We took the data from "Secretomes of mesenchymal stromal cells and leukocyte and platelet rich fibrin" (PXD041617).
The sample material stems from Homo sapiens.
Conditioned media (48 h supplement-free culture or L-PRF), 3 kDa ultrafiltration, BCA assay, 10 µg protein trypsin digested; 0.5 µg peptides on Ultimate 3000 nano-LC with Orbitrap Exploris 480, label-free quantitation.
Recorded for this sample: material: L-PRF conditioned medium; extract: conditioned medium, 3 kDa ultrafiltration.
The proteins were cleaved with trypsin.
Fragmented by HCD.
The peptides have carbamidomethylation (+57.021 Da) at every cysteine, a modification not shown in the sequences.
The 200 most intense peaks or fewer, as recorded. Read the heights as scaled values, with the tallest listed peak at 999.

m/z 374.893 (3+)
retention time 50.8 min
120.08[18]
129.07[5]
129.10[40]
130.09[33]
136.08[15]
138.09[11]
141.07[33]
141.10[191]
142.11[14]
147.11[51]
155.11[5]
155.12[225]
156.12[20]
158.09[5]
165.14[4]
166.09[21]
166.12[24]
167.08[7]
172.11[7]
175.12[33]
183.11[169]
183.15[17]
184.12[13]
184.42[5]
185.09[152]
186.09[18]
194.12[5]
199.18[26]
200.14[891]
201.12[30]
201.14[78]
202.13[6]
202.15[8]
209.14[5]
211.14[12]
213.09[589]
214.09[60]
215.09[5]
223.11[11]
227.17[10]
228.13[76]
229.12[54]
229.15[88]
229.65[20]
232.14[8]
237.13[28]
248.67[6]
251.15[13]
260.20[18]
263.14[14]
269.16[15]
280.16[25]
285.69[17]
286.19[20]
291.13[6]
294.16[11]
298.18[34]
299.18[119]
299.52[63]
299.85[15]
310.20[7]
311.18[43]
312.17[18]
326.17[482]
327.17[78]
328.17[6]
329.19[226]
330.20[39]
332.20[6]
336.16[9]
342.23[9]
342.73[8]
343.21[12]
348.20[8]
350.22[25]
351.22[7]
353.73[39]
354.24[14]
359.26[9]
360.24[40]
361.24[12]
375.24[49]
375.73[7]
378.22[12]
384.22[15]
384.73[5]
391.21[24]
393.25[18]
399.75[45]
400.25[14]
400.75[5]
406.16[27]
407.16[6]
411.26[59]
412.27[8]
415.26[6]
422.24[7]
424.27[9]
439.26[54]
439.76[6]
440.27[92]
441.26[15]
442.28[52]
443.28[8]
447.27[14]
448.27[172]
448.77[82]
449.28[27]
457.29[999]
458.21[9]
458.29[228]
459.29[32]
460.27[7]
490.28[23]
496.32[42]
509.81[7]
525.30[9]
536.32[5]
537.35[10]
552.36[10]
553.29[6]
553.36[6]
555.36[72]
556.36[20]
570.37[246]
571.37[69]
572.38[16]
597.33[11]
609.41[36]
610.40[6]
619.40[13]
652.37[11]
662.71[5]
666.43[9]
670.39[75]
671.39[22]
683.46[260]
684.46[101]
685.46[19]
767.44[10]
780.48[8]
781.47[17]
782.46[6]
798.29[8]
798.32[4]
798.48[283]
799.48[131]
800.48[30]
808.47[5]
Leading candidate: NIPDLLPGRK 99%
Modifications: none | Elemental formula: C50H87N15O14 | Matched intensity: 73% | Cleavages seen: 7 of 9 | Source protein: Fibronectin (FN1, P02751) | Protein positions: 776-785
Fragment ions: 129.10 (y1-H2O); 130.09 (y1-NH3); 147.11 (y1); 172.11 (y3-NH3²⁺); 183.15 (int IP-CO); 185.09 (int PD-CO); 186.09 (int PD-CO iso1); 199.18 (int LL-CO); 200.14 (a2); 201.12 (int DL-CO); 201.14 (a2 iso1); 202.13 (int DL-CO iso1); 202.15 (a2 iso2); 211.14 (int IP); 213.09 (int PD); 214.09 (int PD iso1); 215.09 (int PD iso2); 227.17 (int LL); 228.13 (b2); 229.12 (int DL); 229.15 (y4²⁺); 229.65 (y4²⁺ iso1); 285.69 (y5²⁺); 286.19 (y2-NH3); 299.18 (y8³⁺); 299.52 (y8³⁺ iso1); 299.85 (y8³⁺ iso2); 311.18 (int PGR); 326.17 (int IPD); 327.17 (int IPD iso1); 328.17 (int IPD iso2); 342.23 (y6²⁺); 342.73 (y6²⁺ iso1); 343.21 (y3-NH3); 360.24 (y3); 361.24 (y3 iso1); 399.75 (y7²⁺); 400.25 (y7²⁺ iso1); 424.27 (int LPGR); 439.26 (int IPDL); 440.27 (y4-NH3); 448.27 (y8²⁺); 448.77 (y8²⁺ iso1); 449.28 (y8²⁺ iso2); 457.29 (y4); 458.29 (y4 iso1); 459.29 (y4 iso2); 570.37 (y5); 571.37 (y5 iso1); 572.38 (y5 iso2); 666.43 (y6-NH3); 683.46 (y6); 684.46 (y6 iso1); 685.46 (y6 iso2); 780.48 (y7-H2O); 798.48 (y7); 799.48 (y7 iso1); 800.48 (y7 iso2)